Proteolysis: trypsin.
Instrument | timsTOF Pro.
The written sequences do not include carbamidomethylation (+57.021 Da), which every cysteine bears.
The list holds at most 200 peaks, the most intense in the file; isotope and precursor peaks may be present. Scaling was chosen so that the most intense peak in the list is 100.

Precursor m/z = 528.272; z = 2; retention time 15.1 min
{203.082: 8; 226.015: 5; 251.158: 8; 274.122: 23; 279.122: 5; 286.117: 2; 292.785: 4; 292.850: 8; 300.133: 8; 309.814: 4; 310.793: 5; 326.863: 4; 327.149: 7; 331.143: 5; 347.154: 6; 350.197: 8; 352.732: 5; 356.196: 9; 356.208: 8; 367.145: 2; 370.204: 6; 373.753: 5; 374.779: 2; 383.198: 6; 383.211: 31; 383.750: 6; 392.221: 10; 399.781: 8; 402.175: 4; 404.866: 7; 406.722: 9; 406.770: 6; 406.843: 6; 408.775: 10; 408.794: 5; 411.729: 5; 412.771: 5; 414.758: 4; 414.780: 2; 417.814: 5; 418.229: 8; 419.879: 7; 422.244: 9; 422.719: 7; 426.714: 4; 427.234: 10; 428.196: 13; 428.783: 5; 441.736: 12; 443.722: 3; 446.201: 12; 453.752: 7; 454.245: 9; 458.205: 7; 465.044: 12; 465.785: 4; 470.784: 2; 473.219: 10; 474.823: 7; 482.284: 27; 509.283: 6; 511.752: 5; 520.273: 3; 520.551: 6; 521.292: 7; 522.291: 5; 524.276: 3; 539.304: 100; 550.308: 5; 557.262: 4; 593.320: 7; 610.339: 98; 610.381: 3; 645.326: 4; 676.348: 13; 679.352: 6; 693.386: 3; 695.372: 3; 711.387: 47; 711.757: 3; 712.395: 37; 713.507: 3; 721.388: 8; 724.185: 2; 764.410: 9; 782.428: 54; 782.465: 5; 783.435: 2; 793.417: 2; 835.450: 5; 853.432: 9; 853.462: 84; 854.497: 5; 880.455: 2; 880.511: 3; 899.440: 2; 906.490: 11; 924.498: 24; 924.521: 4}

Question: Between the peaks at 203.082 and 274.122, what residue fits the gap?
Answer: Delta = 71.040; match: alanine (A) (residue mass 71.037).

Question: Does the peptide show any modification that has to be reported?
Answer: The answer is no.

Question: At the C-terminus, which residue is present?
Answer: Arginine, written R.

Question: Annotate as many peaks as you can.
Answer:
m/z 383.211: y3 +AHR
m/z 482.284: y4 +V
m/z 539.304: y5 +G
m/z 610.339: y6 +A
m/z 711.387: y7 +T
m/z 356.196: y7(2+)
m/z 782.428: y8 +A
m/z 853.462: y9 +A
m/z 427.234: y9(2+)
m/z 924.498: y10 +A
m/z 203.082: b2 +MA
m/z 274.122: b3 +A
m/z 446.201: b5 +AT
m/z 593.320: y6-NH3
m/z 693.386: y7-H2O
m/z 764.410: y8-H2O
m/z 383.198: y8-NH3(2+)
m/z 835.450: y9-H2O
m/z 418.229: y9-H2O(2+)
m/z 906.490: y10-H2O
m/z 453.752: y10-H2O(2+)
m/z 454.245: y10-NH3(2+)
m/z 327.149: b4-H2O
m/z 428.196: b5-H2O
m/z 712.395: y7 iso1
m/z 783.435: y8 iso1

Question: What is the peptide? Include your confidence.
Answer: MAAATAGVAHR, firm

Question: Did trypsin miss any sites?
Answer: None.

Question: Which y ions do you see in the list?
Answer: y3, y4, y5, y6, y7, y8, y9 and y10.